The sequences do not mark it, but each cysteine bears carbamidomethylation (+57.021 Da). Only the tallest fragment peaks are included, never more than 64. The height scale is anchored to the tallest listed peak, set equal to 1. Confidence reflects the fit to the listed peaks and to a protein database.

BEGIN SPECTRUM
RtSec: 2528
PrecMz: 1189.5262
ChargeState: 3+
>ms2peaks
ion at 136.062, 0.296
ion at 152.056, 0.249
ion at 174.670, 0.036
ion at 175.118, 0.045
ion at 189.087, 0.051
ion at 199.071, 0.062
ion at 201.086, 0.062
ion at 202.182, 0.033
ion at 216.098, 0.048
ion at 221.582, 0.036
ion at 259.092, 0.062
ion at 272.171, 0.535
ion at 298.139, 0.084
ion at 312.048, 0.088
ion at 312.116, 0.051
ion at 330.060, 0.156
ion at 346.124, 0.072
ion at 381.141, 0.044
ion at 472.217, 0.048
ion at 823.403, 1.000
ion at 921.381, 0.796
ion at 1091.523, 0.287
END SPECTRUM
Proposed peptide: unassigned
Precursor neutral mass: 3565.557 Da

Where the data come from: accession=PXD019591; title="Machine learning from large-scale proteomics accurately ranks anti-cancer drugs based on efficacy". Organism(s): Homo sapiens. Protein cleavage by trypsin. Data were collected on Q Exactive Plus.